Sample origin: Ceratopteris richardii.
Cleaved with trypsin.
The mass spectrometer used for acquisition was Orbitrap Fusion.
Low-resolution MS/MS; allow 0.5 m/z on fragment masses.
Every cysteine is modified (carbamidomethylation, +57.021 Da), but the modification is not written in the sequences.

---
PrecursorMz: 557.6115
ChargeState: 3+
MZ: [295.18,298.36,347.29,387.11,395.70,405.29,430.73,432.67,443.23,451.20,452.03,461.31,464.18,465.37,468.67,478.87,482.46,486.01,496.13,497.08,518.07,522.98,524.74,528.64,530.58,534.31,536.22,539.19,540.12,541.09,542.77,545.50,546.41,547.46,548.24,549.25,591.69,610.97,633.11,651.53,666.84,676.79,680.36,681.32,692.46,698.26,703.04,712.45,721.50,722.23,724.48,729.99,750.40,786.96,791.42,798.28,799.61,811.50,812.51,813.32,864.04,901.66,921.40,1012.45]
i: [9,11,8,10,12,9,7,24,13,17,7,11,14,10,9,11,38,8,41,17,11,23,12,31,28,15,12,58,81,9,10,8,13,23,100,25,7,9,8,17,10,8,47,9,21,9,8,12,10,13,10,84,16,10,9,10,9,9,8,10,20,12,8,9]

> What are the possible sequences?
VIKDFM(ox)IQGGDFER (prob. 0.99)

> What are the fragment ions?
y_3 451.20, y_6 680.36, y_8 921.40, y_8(2+) 461.31, y_12(2+) 729.99, b_6 750.40, b_8(2+) 496.13, b_11(2+) 610.97, y_4-H2O 548.24, b_9(2+) or y_13(3+) 524.74, y_4-H2O 13C 549.25, y_6 13C 681.32

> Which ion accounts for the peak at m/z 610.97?
The signal at m/z 610.97 is annotated b_11(2+): the first 11 residues (VIKDFMIQGGD), charge 2+.

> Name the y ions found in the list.
y3, y6, y8 and y12.

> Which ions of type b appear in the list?
b6, b8 and b11.